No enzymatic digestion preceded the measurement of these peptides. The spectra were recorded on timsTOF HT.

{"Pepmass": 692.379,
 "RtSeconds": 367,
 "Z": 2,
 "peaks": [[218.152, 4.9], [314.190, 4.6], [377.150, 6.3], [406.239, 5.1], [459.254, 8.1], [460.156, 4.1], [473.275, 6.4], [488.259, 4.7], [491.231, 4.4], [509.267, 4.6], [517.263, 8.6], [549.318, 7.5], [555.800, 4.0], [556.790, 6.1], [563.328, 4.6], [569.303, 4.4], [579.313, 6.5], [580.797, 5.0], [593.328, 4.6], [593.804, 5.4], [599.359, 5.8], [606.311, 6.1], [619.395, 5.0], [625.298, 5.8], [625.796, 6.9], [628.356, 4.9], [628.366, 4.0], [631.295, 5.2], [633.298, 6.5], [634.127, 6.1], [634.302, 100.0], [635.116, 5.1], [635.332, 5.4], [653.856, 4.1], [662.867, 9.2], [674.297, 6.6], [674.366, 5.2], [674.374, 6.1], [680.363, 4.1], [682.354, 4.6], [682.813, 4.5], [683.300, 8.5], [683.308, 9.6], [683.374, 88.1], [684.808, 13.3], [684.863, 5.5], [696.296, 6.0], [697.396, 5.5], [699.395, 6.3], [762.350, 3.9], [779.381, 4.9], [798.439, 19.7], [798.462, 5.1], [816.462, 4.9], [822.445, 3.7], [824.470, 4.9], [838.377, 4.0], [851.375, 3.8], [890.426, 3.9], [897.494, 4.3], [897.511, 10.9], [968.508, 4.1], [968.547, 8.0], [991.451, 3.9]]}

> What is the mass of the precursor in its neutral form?
It is 1382.743 Da, since (m/z − 1.00728) × 2 gives that value.

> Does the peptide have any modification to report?
Negative.

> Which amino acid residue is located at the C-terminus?
K (lysine).

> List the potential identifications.
1. EGTKAVTKYTSAK, 0.99

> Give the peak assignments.
218.152 y2, 406.239 y4, 569.303 y5, 599.359 y11^2+, 680.363 y6-17, 683.374 precursor-18^2+, 697.396 y6, 798.439 y7, 897.511 y8, 968.547 y9

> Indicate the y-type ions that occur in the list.
y2, y4, y5, y6, y7, y8, y9 and y11.

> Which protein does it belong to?
Histone H2B type 1-K (H2bc12, Q8CGP1), residues 114 to 126 (other genes whose proteins hold it: 1).